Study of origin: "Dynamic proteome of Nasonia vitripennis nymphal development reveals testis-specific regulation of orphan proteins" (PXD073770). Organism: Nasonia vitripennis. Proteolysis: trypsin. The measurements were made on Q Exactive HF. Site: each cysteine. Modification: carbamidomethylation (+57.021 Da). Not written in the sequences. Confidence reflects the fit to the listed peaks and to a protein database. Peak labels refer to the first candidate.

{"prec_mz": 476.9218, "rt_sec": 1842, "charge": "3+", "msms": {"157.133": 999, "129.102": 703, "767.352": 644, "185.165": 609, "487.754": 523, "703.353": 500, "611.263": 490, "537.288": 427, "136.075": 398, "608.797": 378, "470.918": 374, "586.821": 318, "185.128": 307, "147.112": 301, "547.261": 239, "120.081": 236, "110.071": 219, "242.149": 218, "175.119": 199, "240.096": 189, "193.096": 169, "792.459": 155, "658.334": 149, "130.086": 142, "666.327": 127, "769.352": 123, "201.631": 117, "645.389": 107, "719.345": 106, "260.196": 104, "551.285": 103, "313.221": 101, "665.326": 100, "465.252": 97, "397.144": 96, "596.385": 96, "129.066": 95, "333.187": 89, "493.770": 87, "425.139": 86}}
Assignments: 175.119: y(1) +R, 201.631: y(3)(2+) +AR, 487.754: y(8)(2+), 537.288: y(9)(2+) +V, 586.821: y(10)(2+) +V, 240.096: b(2)-17, 470.918: precursor-18(3+)
Peptide candidates:
1. QQVVSQLEDARR, 0.90
2. LVDDGHFAADKIK, 0.05
More than one sequence is compatible with the scan.
Modified residues: none; Elemental formula: C58H101N21O21; Monoisotopic mass: 1427.7481 Da; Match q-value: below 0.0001; Taxon: Nasonia vitripennis; Measured neutral mass: 1427.744 Da; Residues whose order the peaks leave open: S5-D9, A10-R11